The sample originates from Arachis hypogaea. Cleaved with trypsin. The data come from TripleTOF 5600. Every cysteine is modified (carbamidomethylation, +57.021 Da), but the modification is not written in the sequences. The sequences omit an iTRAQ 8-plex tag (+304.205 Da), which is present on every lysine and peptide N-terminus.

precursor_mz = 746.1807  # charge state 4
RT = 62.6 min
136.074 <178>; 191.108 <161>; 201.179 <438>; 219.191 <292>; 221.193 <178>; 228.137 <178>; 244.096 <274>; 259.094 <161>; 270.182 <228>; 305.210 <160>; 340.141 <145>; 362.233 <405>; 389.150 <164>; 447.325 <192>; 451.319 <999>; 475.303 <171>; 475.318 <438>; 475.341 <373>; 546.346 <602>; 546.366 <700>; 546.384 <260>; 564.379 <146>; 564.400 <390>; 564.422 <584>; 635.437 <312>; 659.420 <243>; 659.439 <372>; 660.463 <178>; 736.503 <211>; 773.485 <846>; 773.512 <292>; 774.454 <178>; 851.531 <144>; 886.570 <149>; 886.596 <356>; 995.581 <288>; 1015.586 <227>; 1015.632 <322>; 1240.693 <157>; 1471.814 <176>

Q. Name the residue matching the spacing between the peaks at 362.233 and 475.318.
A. Observed difference: 113.085. Matching residue: leucine or isoleucine (L/I). Residue mass: 113.084.

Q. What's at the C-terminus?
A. Lysine, written K.

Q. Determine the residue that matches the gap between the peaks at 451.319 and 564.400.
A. The gap is 113.081, which matches leucine or isoleucine (L/I), residue mass 113.084.

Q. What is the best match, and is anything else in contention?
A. GIALNLENENVGIVVFGSDTAIK
Assignment confidence: 99%

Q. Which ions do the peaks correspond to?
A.
mz,ion
451.319,y1 +K
564.400,y2 +I
635.437,y3 +A
851.531,y5 +DT
995.581,y7 +GS
362.233,b1 +G
475.318,b2 +I
546.346,b3 +A
659.439,b4 +L
773.485,b5 +N
886.570,b6 +L
1471.814,b11
1240.693,b9-H2O
447.325,a2
228.137,internal-LN
270.182,internal-VGI
305.210,tag ion

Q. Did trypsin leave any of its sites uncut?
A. Count: 0.

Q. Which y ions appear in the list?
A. y1, y2, y3, y5 and y7.